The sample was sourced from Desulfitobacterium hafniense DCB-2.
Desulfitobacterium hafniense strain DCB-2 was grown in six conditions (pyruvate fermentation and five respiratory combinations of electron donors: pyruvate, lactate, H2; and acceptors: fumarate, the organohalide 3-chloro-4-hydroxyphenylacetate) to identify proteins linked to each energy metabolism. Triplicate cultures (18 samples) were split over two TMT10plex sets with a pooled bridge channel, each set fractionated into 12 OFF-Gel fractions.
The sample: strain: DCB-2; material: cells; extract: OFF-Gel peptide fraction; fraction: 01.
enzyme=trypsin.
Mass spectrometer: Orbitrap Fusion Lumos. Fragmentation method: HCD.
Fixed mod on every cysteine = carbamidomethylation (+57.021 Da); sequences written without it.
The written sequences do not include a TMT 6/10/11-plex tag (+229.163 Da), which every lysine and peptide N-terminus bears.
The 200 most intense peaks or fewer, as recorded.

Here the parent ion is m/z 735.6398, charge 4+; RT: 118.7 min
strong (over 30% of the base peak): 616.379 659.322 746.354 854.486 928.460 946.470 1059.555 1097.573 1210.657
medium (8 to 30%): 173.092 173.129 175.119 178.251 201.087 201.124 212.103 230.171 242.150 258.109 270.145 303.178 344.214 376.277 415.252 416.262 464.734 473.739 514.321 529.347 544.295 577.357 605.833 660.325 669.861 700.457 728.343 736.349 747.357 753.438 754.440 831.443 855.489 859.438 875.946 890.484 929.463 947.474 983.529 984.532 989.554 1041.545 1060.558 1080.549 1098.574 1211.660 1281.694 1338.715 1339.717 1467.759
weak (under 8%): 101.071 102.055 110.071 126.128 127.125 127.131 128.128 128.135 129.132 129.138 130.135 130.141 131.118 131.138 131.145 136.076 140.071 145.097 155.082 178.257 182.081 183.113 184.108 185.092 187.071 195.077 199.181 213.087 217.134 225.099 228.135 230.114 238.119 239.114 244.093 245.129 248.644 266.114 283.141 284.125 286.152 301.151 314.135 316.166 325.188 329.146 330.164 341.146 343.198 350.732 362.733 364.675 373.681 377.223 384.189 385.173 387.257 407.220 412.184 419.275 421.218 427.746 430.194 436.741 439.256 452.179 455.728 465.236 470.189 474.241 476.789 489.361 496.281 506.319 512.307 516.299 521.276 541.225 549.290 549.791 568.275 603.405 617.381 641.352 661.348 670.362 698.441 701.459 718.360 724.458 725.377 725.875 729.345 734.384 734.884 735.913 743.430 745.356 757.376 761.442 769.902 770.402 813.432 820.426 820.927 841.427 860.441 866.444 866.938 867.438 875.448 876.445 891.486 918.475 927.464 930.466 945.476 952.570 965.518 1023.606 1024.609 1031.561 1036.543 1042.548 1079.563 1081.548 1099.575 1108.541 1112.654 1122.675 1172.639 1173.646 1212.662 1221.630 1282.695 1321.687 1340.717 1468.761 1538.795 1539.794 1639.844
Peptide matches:
1. NAQ[+0.9840]DSISLIQTAEGALNETHSILQR (99%)
Calculated mass: 2938.5199 Da
Explained intensity: 76%
Cleavages seen: 24 of 24
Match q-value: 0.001
From protein: Flagellin (Dhaf_4189, B8FTV4)
Neutral mass: 2938.530 Da
Assigned peaks: 175.12 = y1 | 303.18 = y2 | 416.26 = y3 | 529.35 = y4 | 616.38 = y5 | 753.44 = y6 | 377.22 = y6++ | 854.49 = y7 | 427.75 = y7++ | 983.53 = y8 | 1097.57 = y9 | 549.29 = y9++ | 1210.66 = y10 | 605.83 = y10++ | 1281.69 = y11 | 641.35 = y11++ | 1338.72 = y12 | 669.86 = y12++ | 1467.76 = y13 | 1538.80 = y14 | 769.90 = y14++ | 1639.84 = y15 | 820.43 = y15++ | 344.21 = b1 | 415.25 = b2 | 544.30 = b3 | 659.32 = b4 | 746.35 = b5 | 859.44 = b6 | 946.47 = b7 | 1059.56 = b8 | 1172.64 = b9 | 286.15 = y2-NH3 | 965.52 = y8-H2O | 1079.56 = y9-H2O | 1080.55 = y9-NH3 | 1321.69 = y12-NH3 | 661.35 = y12-NH3++ | 725.38 = y13-H2O++ | 875.45 = y16-H2O++ | 875.95 = y16-NH3++ | 728.34 = b5-H2O | 841.43 = b6-H2O | 928.46 = b7-H2O | 1041.55 = b8-H2O | 387.26 = a2 | 516.30 = a3 | 718.36 = a5 | 831.44 = a6 | 918.48 = a7 | 1031.56 = a8 | 145.10 = internal TA-CO | 155.08 = internal TA-H2O | 173.09 = internal TA | 173.13 = internal SI-CO | 183.11 = internal SI-H2O | 187.07 = internal EG | 201.09 = internal AQ[+0.9840] | 201.12 = internal SI | 212.10 = internal QT-H2O | 225.10 = internal HS | 228.14 = internal LN | 230.11 = internal QT | 239.11 = internal TH | 242.15 = internal IQ | 244.09 = internal NE | 258.11 = internal AEG | 283.14 = internal QTA-H2O | 301.15 = internal QTA | 325.19 = internal IQT-H2O | 329.15 = internal AEGA | 343.20 = internal IQT | 430.19 = internal QTAE | 101.07 = imm(Q) | 102.06 = imm(E) | 110.07 = imm(H) | 230.17 = cleaved tag | 126.13 = reporter | 127.13 = reporter | 127.13 = reporter | 128.13 = reporter | 128.14 = reporter | 129.13 = reporter | 129.14 = reporter | 130.14 = reporter | 130.14 = reporter | 131.14 = reporter | 131.15 = reporter | 549.79 = y9++ isotope | 617.38 = y5 isotope | 660.33 = b4 isotope | 670.36 = y12++ isotope | 725.88 = y13-H2O++ isotope | 729.35 = b5-H2O isotope | 747.36 = b5 isotope | 754.44 = y6 isotope | 770.40 = y14++ isotope | 820.93 = y15++ isotope | 855.49 = y7 isotope | 860.44 = b6 isotope | 876.45 = y16-NH3++ isotope | 929.46 = b7-H2O isotope | 930.47 = b7-H2O 2nd isotope | 947.47 = b7 isotope | 984.53 = y8 isotope | 1042.55 = b8-H2O isotope | 1060.56 = b8 isotope | 1081.55 = y9-NH3 isotope | 1098.57 = y9 isotope | 1099.58 = y9 2nd isotope | 1173.65 = b9 isotope | 1211.66 = y10 isotope | 1212.66 = y10 2nd isotope | 1282.70 = y11 isotope | 1339.72 = y12 isotope | 1340.72 = y12 2nd isotope | 1468.76 = y13 isotope | 1539.79 = y14 isotope